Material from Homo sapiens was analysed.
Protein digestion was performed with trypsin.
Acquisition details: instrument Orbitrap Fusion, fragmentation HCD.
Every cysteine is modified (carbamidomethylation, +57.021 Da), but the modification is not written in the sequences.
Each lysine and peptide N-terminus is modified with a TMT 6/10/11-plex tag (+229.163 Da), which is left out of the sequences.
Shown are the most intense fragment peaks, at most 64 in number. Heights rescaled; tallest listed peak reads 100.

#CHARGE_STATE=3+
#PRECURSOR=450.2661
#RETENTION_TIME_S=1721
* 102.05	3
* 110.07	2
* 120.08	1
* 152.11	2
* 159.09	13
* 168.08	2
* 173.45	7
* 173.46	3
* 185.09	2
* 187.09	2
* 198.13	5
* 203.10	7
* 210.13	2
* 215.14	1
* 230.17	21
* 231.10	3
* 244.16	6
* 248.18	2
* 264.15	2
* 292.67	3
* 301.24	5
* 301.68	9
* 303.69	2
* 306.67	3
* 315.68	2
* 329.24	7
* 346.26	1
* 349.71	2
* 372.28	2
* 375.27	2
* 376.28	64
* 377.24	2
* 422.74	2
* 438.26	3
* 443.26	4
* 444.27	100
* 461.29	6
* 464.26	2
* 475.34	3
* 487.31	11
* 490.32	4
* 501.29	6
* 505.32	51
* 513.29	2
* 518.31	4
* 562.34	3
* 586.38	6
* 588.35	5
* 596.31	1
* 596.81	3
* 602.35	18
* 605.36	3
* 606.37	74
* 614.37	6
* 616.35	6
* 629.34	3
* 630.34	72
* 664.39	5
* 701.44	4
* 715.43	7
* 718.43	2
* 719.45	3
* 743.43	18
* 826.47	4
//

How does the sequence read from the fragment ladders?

The neutral mass calculated from the precursor m/z 450.2661 and charge 3+ is 1347.776 Da.

y fragments, read from the C-terminus, starting with one water and one proton (19.018):
y1 376.28: +357.26 = K(+229.16)
y2 505.32: +129.04 = E
y3 606.37: +101.05 = T
y4 719.45: +113.08 = L/I
Beyond the last y ion, up to the whole peptide (MH+): 629.33 = a stretch of undetermined residues

Take a proton (1.007) as the start and read the b series from the N-terminus:
b1 329.24: +328.23 = V with the terminal +229.16
b2 444.27: +115.03 = D
b3 630.34: +186.07 = W
b4 743.43: +113.09 = L/I
Beyond the last b ion, up to the whole peptide (MH+, less water): 587.34 = a stretch of undetermined residues

The peptide in the match is VDWLTEK, at 1347.780 Da by calculation. The ladders do not distinguish L from I.

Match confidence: very strong
Assignments:
y1 376.28
y2 505.32
y3 606.37
y3^2+ 303.69
y4 719.45
b1 329.24
b2 444.27
b3 630.34
b4 743.43
y2-H2O 487.31
y2-H2O^2+ 244.16
y3-H2O 588.35
y4-H2O 701.44
b5-H2O 826.47
a1 301.24
a3 602.35
a4 715.43
TE-CO internal 203.10
LT internal 215.14
TE internal 231.10
imm E 102.05
imm W 159.09
tag ion 230.17